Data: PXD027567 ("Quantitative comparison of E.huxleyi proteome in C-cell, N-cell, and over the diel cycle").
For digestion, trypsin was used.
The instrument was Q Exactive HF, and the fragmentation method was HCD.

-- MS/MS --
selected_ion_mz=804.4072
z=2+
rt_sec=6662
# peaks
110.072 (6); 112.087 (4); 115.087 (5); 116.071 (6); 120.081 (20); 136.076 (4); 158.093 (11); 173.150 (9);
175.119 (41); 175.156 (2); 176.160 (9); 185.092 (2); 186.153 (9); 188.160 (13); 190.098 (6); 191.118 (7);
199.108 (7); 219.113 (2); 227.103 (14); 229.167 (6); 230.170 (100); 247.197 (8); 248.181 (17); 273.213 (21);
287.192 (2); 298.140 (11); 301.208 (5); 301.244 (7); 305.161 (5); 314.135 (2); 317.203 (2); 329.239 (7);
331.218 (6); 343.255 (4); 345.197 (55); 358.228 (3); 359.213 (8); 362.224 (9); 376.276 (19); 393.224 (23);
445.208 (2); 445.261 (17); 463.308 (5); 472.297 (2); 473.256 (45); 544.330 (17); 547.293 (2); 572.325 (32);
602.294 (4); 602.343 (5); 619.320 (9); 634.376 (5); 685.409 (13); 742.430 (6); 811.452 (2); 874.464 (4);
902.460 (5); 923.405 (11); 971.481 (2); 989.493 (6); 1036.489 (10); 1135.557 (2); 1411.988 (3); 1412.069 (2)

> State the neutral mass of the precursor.
Mass (neutral) 1606.800 Da, computed as (m/z − 1.00728) × 2.

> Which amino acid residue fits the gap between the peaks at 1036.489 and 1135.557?
The residue mass of valine (V) is 99.068, which matches the gap of 99.068.

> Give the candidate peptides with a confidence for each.
#1 [+229.1629]-DQVLGC[+57.0215]SPEAFR (99%)

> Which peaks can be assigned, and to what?
y1 = 175.119, y3 = 393.224, y5 = 619.320, y8 = 923.405, y9 = 1036.489, y10 = 1135.557, b1 = 345.197, b2 = 473.256, b3 = 572.325, b4 = 685.409, b5 = 742.430, b6 = 902.460, b7 = 989.493, y1-17 = 158.093, y2-17 = 305.161, y5-17 = 602.294, b7-18 = 971.481, a1 = 317.203, a2 = 445.261, a3 = 544.330, a6 = 874.464, SP internal = 185.092, AF-28 internal = 191.118, PE-28 internal = 199.108, AF internal = 219.113, PE internal = 227.103, PEA internal = 298.140, SPE internal = 314.135, PEAF internal = 445.208, R-17 immonium = 112.087, F immonium = 120.081, tag ion = 230.170